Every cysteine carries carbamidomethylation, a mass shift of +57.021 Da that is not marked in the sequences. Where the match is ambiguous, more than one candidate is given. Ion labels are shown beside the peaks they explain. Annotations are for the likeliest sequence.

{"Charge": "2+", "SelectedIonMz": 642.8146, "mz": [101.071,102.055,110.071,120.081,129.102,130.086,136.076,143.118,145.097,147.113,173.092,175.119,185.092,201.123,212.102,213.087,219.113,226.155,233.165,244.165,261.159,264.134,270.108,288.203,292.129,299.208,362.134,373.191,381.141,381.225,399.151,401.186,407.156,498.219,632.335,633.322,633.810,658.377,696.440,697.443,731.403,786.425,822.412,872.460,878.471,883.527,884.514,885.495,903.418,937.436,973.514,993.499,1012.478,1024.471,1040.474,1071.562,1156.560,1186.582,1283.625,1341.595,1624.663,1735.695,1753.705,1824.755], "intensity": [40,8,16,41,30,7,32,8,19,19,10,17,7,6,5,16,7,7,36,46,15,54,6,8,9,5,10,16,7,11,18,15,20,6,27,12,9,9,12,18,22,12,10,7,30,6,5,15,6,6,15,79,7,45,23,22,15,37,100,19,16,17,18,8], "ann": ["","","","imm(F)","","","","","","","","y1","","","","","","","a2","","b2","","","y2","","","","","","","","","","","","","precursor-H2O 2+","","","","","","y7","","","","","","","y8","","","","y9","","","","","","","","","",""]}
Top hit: LFSDCSISSIR, very strong
Mass error: -2.6 ppm; Measured neutral mass: 1283.615 Da; Residues whose order the peaks leave open: L1-F2, C5-S9

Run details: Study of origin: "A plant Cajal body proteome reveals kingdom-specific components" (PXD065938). The material is from Nicotiana benthamiana. Sample details: material: leaf nuclear fractions and isolated Cajal bodies; extract: fluorescence-activated sorted nuclei and particles, crosslink reversed; method: label-free, Orbitrap Exploris 480, top20 HCD; pooled peak list. Enzymatic digestion was performed using trypsin. These are deconvoluted peaks, so an ion of higher charge, the precursor included, can appear at its 1+ m/z.